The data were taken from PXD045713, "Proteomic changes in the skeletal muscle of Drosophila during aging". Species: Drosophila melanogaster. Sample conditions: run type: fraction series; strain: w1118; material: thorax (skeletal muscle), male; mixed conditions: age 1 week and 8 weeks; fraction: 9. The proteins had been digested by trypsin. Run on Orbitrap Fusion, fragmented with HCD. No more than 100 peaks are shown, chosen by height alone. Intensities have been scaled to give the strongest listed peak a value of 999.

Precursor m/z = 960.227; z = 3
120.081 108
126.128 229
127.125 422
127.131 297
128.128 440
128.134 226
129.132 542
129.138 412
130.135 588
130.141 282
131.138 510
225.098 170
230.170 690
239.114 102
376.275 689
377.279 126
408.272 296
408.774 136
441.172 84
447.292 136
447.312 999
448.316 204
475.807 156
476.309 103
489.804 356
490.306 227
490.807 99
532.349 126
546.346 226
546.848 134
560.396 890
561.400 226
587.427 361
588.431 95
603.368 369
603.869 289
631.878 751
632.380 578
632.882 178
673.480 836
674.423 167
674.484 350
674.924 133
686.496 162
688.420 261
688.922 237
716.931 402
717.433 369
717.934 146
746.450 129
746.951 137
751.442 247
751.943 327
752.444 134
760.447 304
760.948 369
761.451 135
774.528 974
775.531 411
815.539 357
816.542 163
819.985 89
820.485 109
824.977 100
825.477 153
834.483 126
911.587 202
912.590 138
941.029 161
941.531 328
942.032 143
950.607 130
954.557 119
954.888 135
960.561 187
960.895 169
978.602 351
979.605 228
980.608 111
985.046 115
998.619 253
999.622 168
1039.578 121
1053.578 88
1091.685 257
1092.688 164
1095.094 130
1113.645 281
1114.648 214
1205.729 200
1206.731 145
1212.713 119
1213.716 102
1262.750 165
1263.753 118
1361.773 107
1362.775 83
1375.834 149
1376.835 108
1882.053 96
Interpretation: [TMT6plex]-K[TMT6plex]VEYINGLGSFVDSHTLLAK[TMT6plex] - almost certain, 99%
Mods: a TMT 6/10/11-plex tag on the N-terminus, a TMT 6/10/11-plex tag on K1 and a TMT 6/10/11-plex tag on K20
Calculated monoisotopic mass: 2877.6573 Da
Bond coverage: 19 of 19
Measured neutral mass: 2877.659 Da
Residues the ladder does not order: none
Peak identities: 376.275 -> y1, 447.312 -> y2, 560.396 -> y3, 673.480 -> y4, 774.528 -> y5, 911.587 -> y6, 998.619 -> y7, 1113.645 -> y8, 1212.713 -> y9, 587.427 -> b1, 686.496 -> b2, 815.539 -> b3, 408.272 -> b3(2+), 978.602 -> b4, 489.804 -> b4(2+), 1091.685 -> b5, 546.346 -> b5(2+), 1205.729 -> b6, 603.368 -> b6(2+), 1262.750 -> b7, 631.878 -> b7(2+), 1375.834 -> b8, 688.420 -> b8(2+), 716.931 -> b9(2+), 760.447 -> b10(2+), 941.029 -> b13(2+), 447.292 -> y6-H2O(2+), 751.442 -> b10-H2O(2+), 824.977 -> b11-H2O(2+), 1095.094 -> b16-NH3(2+), 950.607 -> a4, 954.557 -> parent-NH3(3+), 225.098 -> internal SH, 239.114 -> internal HT, 441.172 -> internal DSHT, 120.081 -> imm(F), 230.170 -> tag ion, 126.128 -> reporter ion, 127.125 -> reporter ion, 127.131 -> reporter ion, 128.128 -> reporter ion, 128.134 -> reporter ion, 129.132 -> reporter ion, 129.138 -> reporter ion, 130.135 -> reporter ion, 130.141 -> reporter ion, 131.138 -> reporter ion, 377.279 -> y1 M+1, 408.774 -> b3(2+) M+1, 448.316 -> y2 M+1, 490.306 -> b4(2+) M+1, 490.807 -> b4(2+) M+2, 546.848 -> b5(2+) M+1, 561.400 -> y3 M+1, 588.431 -> b1 M+1, 603.869 -> b6(2+) M+1, 632.380 -> b7(2+) M+1, 632.882 -> b7(2+) M+2, 674.484 -> y4 M+1, 688.922 -> b8(2+) M+1, 717.433 -> b9(2+) M+1, 717.934 -> b9(2+) M+2, 751.943 -> b10-H2O(2+) M+1, 752.444 -> b10-H2O(2+) M+2, 760.948 -> b10(2+) M+1, 761.451 -> b10(2+) M+2, 775.531 -> y5 M+1, 816.542 -> b3 M+1, 825.477 -> b11-H2O(2+) M+1, 912.590 -> y6 M+1, 941.531 -> b13(2+) M+1, 942.032 -> b13(2+) M+2, 954.888 -> parent-NH3(3+) M+1, 979.605 -> b4 M+1, 980.608 -> b4 M+2, 999.622 -> y7 M+1, 1092.688 -> b5 M+1, 1114.648 -> y8 M+1, 1206.731 -> b6 M+1, 1213.716 -> y9 M+1, 1263.753 -> b7 M+1, 1376.835 -> b8 M+1